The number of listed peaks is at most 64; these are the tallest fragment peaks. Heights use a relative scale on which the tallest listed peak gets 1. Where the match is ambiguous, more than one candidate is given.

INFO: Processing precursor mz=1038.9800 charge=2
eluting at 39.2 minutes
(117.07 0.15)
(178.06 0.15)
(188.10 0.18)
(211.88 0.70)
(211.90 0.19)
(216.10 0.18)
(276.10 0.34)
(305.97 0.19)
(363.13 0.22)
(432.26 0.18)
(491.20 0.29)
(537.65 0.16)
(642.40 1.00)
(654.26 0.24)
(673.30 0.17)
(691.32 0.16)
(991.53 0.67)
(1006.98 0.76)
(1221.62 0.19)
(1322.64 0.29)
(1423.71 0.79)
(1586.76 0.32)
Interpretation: [Carbamidomethyl]-SAM[Oxidation]QYTTTEGYEPLREK
Posterior probability: 70%
Runners-up: none close
Precursor neutral mass: 2075.945 Da
Fragment ions: 117.07 (a1); 188.10 (a2); 216.10 (b2); 276.10 (internal M[Oxidation]Q); 363.13 (b3); 432.26 (y3); 491.20 (b4); 642.40 (y5); 654.26 (b5); 991.53 (y8); 1006.98 (precursor-CH4SO^2); 1221.62 (y10); 1322.64 (y11); 1423.71 (y12); 1586.76 (y13)

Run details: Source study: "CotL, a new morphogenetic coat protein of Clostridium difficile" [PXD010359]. The sample was obtained from Clostridioides difficile 630. Conditions of this sample: strain: 630; material: spores; extract: total spore proteins, urea 8 M. The proteins had been digested by trypsin. The spectra come from Q Exactive HF, and fragmentation was by HCD.